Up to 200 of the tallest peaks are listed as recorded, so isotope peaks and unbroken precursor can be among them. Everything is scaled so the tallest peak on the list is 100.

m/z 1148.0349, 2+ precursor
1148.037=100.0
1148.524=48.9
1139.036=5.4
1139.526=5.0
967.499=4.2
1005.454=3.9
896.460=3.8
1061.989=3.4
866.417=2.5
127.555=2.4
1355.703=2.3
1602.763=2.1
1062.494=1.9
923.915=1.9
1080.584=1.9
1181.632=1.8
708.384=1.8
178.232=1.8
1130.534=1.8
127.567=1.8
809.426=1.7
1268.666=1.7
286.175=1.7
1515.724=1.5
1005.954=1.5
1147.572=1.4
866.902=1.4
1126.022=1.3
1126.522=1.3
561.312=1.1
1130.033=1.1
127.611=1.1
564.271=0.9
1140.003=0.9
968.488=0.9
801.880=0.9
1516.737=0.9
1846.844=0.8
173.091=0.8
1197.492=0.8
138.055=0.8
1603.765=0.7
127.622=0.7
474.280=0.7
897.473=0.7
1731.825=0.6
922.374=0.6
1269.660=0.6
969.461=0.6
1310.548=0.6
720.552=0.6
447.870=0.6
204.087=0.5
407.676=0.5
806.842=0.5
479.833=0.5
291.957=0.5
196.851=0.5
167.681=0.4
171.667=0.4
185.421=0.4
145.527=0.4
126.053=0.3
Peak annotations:
173.091,b2
286.175,b3
474.280,y4
561.312,y5
564.271,b5
708.384,y6
801.880,y15++
809.426,y7
866.417,y16++
896.460,y8
922.374,b8-H2O
923.915,y17++
967.499,y9
1005.454,y18++
1005.954,y18++ isotope
1061.989,y19++
1062.494,y19++ isotope
1080.584,y10
1139.036,precursor-H2O++
1148.037,precursor++
1181.632,y11
1197.492,b11-H2O
1268.666,y12
1269.660,y12 isotope
1310.548,b12-H2O
1355.703,y13
1515.724,y14
1516.737,y14 isotope
1602.763,y15
1603.765,y15 isotope
1731.825,y16
1846.844,y17
Matches:
* TALYDESC(cam)SSTLASTFSNGRK (prob. 0.99)
Mods: carbamidomethylation on C8
Chemical formula: C95H151N27O37S
Calculated mass: 2294.0485 Da
Mass error: +2.9 ppm
Intensity explained: 66%
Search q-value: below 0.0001
Protein's organism: Mus musculus

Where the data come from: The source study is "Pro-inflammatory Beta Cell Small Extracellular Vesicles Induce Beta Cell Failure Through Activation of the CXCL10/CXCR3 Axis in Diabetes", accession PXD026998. Organism: Mus musculus. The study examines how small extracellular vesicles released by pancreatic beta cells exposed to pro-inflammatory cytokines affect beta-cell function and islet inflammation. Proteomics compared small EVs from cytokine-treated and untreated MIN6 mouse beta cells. Sample conditions: strain: MIN6; material: small extracellular vesicles from beta cells. Proteins were proteolysed with trypsin. Acquired on Orbitrap Fusion Lumos with HCD.